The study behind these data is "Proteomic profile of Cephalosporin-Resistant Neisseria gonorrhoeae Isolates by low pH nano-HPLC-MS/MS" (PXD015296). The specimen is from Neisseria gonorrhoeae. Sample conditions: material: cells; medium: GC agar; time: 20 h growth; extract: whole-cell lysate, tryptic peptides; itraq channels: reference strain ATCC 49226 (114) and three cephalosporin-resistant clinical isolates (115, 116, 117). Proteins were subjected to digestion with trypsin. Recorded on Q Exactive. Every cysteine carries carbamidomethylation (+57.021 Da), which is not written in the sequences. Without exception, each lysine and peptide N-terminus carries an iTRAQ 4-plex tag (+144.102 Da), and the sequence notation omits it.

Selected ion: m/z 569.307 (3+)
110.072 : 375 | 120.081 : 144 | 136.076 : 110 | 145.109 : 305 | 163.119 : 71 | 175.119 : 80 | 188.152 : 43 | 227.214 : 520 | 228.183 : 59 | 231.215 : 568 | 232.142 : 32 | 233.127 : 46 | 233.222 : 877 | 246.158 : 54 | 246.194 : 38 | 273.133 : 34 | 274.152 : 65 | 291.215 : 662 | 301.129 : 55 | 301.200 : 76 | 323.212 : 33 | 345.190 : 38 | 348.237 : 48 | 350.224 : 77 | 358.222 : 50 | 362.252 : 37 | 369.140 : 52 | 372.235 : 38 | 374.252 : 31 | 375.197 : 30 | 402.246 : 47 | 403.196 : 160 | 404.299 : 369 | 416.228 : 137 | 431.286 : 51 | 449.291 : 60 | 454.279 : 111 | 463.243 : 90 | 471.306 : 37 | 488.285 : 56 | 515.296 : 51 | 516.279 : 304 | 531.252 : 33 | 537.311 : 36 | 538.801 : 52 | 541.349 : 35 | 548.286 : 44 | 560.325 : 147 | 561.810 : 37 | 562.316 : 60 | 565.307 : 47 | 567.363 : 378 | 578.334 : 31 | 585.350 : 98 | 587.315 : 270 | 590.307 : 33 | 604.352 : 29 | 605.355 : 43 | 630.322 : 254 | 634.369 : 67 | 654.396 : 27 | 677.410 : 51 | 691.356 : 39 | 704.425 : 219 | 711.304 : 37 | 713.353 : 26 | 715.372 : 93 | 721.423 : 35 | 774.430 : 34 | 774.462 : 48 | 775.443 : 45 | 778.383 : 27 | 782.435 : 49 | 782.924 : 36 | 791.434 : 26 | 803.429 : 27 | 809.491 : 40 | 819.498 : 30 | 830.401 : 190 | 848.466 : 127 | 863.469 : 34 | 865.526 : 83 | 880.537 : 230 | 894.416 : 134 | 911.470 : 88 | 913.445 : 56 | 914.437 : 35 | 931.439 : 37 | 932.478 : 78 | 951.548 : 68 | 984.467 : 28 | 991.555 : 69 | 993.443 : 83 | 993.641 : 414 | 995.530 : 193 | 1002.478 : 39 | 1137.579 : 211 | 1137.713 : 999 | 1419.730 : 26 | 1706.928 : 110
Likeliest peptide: EELAQDTAHYLK
Confidence: 99%
Matched intensity: 32% | Backbone bonds with an ion: 11 of 11 | Neutral mass: 1704.899 Da
Ion assignments:
* 291.22 = y1 +K
* 404.30 = y2 +L
* 567.36 = y3 +Y
* 704.43 = y4 +H
* 274.15 = b1 +E
* 403.20 = b2 +E
* 516.28 = b3 +L
* 587.32 = b4 +A
* 715.37 = b5 +Q
* 830.40 = b6 +D
* 931.44 = b7 +T
* 1002.48 = b8 +A
* 913.45 = b7-H2O
* 984.47 = b8-H2O
* 246.16 = a1
* 375.20 = a2
* 488.29 = a3
* 110.07 = imm H
* 136.08 = imm Y
* 145.11 = tag ion